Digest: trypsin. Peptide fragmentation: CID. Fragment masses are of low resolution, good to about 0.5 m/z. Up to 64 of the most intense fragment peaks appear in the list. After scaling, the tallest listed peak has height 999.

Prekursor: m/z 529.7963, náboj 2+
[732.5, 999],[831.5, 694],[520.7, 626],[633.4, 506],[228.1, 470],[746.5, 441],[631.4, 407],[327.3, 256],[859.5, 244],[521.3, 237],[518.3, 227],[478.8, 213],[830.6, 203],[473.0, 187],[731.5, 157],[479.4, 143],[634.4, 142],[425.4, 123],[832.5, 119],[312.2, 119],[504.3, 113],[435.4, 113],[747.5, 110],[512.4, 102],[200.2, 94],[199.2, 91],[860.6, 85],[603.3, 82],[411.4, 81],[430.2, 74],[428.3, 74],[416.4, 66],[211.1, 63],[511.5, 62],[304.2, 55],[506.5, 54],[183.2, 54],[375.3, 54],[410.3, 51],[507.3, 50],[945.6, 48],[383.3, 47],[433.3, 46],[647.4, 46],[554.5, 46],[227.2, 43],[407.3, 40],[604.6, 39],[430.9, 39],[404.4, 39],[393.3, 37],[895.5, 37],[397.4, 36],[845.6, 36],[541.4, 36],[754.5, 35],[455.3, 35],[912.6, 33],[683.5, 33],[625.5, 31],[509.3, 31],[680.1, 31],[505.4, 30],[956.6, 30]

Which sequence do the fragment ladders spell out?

Precursor m/z = 529.7963, charge = 2+, neutral mass = 1057.578 Da.

y series | from C-terminus | start H2O + H+ (19.018):
y ion 404.4: +385.4 = residues left unassigned
y ion 518.3: +113.9 = N
y ion 631.4: +113.1 = L/I
y ion 732.5: +101.1 = T
y ion 831.5: +99.0 = V
y ion 945.6: +114.1 = N
Spacing between the final y ion and MH+: 113.0 = L/I

b ions, from the N-terminus, starting at a proton (1.007):
b2 228.1: +227.1 = perhaps A + R, or K/Q + V, or L/I + N (order unknown)
b3 327.3: +99.2 = V
b4 428.3: +101.0 = T
b5 541.4: +113.1 = L/I
b ion 912.6: +371.2 = residues left unassigned
From: last b ion; to: whole peptide (MH+ - H2O); difference: 128.0 = K/Q

Given the precursor mass, the b ion at 912.6 and the y ion at 404.4 break bonds that are 257.4 apart: perhaps A + W, or C(+57.02) + P, or E + K/Q, or R + T (order unknown)

Combined: LNVTLN[257.4](K/Q). These steps give only the mass of each gap. L is written for L/I.

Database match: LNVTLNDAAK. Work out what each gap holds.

The gap of 257.4 is DAA, calculated 257.101.
Calculated mass 1057.577 Da; observed 1057.578 Da.

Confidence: 99%
Assignments: 404.4: y(4); 518.3: y(5); 631.4: y(6); 732.5: y(7); 831.5: y(8); 416.4: y(8)++; 945.6: y(9); 228.1: b(2); 327.3: b(3); 428.3: b(4); 541.4: b(5); 912.6: b(9); 211.1: b(2)-NH3; 410.3: b(4)-H2O; 411.4: b(4)-NH3; 895.5: b(9)-NH3; 200.2: a(2) or y(2)-H2O; 520.7: p-H2O++; 832.5: y(8) isotope